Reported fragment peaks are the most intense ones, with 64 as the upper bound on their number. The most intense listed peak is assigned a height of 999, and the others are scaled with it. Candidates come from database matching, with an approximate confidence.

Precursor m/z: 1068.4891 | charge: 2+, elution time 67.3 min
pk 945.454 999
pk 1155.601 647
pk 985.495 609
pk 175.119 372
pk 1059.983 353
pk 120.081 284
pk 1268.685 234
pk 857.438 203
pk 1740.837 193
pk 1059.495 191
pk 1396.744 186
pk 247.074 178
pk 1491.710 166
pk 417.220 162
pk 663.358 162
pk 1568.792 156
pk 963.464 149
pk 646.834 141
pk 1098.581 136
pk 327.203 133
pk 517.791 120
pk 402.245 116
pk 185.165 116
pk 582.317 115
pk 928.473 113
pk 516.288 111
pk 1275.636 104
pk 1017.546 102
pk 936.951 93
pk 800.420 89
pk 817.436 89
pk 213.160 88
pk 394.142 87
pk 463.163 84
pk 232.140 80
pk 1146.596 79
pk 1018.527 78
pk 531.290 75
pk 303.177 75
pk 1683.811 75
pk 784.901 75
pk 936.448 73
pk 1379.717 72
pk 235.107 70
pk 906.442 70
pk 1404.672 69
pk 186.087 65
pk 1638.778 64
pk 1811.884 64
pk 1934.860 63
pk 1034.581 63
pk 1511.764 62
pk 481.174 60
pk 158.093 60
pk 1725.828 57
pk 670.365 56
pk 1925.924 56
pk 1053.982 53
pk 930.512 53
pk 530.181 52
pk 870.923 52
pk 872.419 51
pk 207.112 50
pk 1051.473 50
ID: MDFSFSEEESLFRENLR
Conf.: 99%
PTMs: none | Formula: C93H138N24O32S | Error: +0.3 ppm | Bonds covered: 9 of 16 | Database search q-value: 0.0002 | Neutral mass: 2134.964 Da
What each peak is:
945.454,y15^2
175.119,y1
1059.983,prec-NH3^2
120.081,immonium F
247.074,b2
1491.710,y12-NH3
646.834,y10^2
517.791,y8^2
402.245,y3
582.317,y9^2
1275.636,y10-NH3
1017.546,y8-NH3
936.951,y15-NH3^2
817.436,y6-NH3
394.142,b3
463.163,b4-H2O
1146.596,y9-NH3
531.290,y4
936.448,y15-H2O^2
235.107,int(FS)
1404.672,y11-NH3
1638.778,y13-NH3
1034.581,y8
481.174,b4
158.093,y1-NH3
670.365,y5-NH3
930.512,y7-NH3
207.112,int(FS-CO)

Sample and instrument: Conditions of this sample: organism: Metallosphaera javensis; material: whole cells; treatment: none (host monoculture). Proteolysis: trypsin. Spectra were acquired by HCD fragmentation; the instrument was Orbitrap Exploris 480.